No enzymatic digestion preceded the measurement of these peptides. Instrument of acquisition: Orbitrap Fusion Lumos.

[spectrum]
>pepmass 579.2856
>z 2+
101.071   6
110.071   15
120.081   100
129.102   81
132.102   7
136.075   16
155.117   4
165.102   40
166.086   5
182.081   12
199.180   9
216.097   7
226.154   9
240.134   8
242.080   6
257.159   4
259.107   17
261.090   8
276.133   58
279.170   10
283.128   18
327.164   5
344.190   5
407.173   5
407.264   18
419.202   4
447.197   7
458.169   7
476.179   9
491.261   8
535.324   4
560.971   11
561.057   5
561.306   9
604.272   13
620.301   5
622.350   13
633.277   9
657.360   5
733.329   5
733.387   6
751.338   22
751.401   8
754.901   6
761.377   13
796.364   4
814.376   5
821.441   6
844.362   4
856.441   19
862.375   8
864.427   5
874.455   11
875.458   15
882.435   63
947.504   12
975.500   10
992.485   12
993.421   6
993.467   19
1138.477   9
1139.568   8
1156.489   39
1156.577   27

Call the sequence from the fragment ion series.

With m/z 579.2856 and charge 2+, the precursor has a neutral mass of 1156.557 Da.

y ions read from the C-terminal end; the starting point is water plus a proton (19.018):
y1 132.102: +113.084 = L/I
y2 279.170: +147.068 = F
y3 407.264: +128.094 = K
y4 535.324: +128.060 = Q
y5 622.350: +87.026 = S
y6 751.401: +129.051 = E
y7 882.435: +131.034 = M
Intact peptide (MH+) less the final y ion: 275.13 = a gap that could be F + Q, or K + M(+15.99)

b series | from N-terminus | start H+ (1.007):
b2 276.133: +275.126 = a gap that could be F + Q, or K + M(+15.99)
b3 407.173: +131.040 = M

Together the steps give [275.126 Da]MESQKFL, with each open stretch written as its mass. Leu and Ile weigh the same, so both are written L.

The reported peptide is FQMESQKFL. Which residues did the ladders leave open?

275.126 = FQ (calculated 275.127)
Total: 1156.559 Da calculated, 1156.557 Da from the precursor.

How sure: 99%
Peak identities: 101.071: imm Q, 120.081: imm F, 132.102: y1, 259.107: b2-NH3, 276.133: b2, 279.170: y2, 344.190: internal-SQK, 407.173: b3, 407.264: y3, 476.179: internal-QMES, 491.261: internal-SQKF, 535.324: y4, 622.350: y5, 733.387: y6-H2O, 751.401: y6, 862.375: b7-NH3, 864.427: y7-H2O, 882.435: y7, 992.485: y8-H2O, 993.467: y8-NH3